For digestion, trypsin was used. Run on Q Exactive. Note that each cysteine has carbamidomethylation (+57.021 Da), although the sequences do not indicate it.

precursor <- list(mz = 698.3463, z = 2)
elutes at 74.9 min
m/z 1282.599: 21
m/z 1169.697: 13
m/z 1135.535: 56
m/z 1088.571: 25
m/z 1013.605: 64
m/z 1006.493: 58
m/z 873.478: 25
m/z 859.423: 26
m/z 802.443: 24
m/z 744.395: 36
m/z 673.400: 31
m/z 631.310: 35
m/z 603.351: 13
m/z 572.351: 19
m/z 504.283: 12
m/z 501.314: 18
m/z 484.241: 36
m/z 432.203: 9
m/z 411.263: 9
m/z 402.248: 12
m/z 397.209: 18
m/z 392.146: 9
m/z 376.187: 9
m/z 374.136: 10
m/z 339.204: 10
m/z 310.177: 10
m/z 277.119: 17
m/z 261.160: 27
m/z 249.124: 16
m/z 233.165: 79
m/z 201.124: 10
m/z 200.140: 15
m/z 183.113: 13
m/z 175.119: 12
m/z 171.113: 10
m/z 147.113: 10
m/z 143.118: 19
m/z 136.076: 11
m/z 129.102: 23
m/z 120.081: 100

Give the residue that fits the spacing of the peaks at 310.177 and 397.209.
The spacing comes out at 87.032. That corresponds to serine (S), residue mass 87.032.

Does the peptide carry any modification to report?
None to report.

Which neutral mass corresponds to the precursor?
1394.678 Da; that is (m/z − 1.00728) times 2.

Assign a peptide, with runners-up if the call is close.
IFEFDLFSSYK [0.99]

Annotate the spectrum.
immonium F = 120.081, y1-H2O = 129.102, immonium Y = 136.076, y1 = 147.113, a2 = 233.165, FE-CO internal = 249.124, b2 = 261.160, FE internal = 277.119, y2 = 310.177, EFD-H2O internal = 374.136, FDL internal = 376.187, EFD internal = 392.146, y3 = 397.209, y4 = 484.241, y5 = 631.310, y6 = 744.395, y7 = 859.423, y8 = 1006.493, y9 = 1135.535, y10 = 1282.599
Probable co-eluting peptide: GISTLVFDGIGSAAETAVINR [z=3] - b2 = 171.113, y1 = 175.119, y3 = 402.248, y4 = 501.314, y5 = 572.351, y6 = 673.400, y7 = 802.443, y8 = 873.478, y11 = 1088.571